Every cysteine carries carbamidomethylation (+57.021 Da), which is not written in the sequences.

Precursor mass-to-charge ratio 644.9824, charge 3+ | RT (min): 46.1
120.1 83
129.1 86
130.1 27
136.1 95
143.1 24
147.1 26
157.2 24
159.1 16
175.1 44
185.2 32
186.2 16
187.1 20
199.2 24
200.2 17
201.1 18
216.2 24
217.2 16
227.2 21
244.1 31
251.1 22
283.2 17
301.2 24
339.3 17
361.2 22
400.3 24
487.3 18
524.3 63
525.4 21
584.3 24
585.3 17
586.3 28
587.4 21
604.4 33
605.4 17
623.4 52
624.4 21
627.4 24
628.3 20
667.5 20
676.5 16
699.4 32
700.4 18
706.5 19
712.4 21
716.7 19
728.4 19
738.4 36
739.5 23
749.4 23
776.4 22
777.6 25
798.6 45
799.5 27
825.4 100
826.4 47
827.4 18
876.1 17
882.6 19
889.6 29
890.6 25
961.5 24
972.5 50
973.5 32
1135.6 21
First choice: VLKDGGEVYFSDVYADR (0.99)
Modifications: none; Molecular formula: C87H129N21O29; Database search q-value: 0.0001; Protein match: Arsenite methyltransferase (A0A913WPN4); Position in protein: 182-198; Organism: Exaiptasia diaphana; Observed mass: 1931.925 Da
Annotated peaks: 175.1 y1; 361.2 y3; 524.3 y4; 623.4 y5; 738.4 y6; 825.4 y7; 972.5 y8; 1135.6 y9; 699.4 b7; 798.6 b8; 961.5 b9; 157.2 y1-H2O; 185.2 a2; 120.1 immonium F; 136.1 immonium Y; 525.4 y4+i; 624.4 y5+i; 700.4 b7+i; 799.5 b8+i; 826.4 y7+i; 973.5 y8+i

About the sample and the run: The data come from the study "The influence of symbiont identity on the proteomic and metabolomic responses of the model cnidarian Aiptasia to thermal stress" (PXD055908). Material from Exaiptasia diaphana was analysed. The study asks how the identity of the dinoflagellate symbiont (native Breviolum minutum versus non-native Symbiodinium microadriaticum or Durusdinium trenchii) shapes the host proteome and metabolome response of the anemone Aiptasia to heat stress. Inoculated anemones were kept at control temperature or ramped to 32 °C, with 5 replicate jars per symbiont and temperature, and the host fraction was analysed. Experimental condition: material: host tissue fraction (symbionts removed). The protein sample was treated with trypsin for digestion. The instrument was Orbitrap Fusion Lumos, and the fragmentation method was HCD. Fragment m/z values are accurate only to about 0.5.